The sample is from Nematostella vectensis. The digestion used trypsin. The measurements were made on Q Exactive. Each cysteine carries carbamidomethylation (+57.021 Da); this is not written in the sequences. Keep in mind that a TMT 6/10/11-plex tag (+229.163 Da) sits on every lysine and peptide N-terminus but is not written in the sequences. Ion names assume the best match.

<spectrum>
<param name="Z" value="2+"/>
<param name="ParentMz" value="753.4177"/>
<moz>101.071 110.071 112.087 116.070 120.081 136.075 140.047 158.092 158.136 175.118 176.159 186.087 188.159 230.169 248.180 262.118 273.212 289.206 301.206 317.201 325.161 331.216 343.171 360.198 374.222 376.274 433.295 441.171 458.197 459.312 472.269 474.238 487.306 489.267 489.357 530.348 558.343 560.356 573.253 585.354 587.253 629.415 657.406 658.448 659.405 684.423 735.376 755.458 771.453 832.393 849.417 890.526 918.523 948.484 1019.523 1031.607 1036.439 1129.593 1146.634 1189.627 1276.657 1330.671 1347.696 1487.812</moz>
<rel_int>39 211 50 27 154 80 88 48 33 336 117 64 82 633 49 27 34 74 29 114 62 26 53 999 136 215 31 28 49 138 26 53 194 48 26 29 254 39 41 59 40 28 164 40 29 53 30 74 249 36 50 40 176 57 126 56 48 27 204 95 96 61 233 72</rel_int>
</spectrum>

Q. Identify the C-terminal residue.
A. Arginine, written R.

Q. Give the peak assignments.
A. y1 +R (175.118), y3 +GQ (360.198), y6 +FID (735.376), y7 +N (849.417), y8 +V (948.484), y9 +A (1019.523), y11 +GI (1189.627), b1 +S (317.201), b2 +G (374.222), b3 +I (487.306), b4 +A (558.343), b5 +V (657.406), b6 +N (771.453), b7 +F (918.523), b8 +I (1031.607), b9 +D (1146.634), y1-NH3 (158.092), y3-NH3 (343.171), y4-NH3 (458.197), y7-NH3 (832.393), a1 (289.206), a3 (459.312), a4 (530.348), a5 (629.415), a7 (890.526), int GQ (186.087), int NF (262.118), imm. Q (101.071), imm. R-NH3 (112.087), imm. F (120.081), cleaved tag (230.169)

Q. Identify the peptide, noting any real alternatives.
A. SGIAVNFIDGQR
Assignment confidence: confident, 99%

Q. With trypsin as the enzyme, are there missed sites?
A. None were missed.

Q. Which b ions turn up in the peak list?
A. b1, b2, b3, b4, b5, b6, b7, b8 and b9.

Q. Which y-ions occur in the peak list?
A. y1, y3, y6, y7, y8, y9 and y11.

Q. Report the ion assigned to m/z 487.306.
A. What appears at m/z 487.306 is b3, namely the first 3 residues (SGI), charge 1+.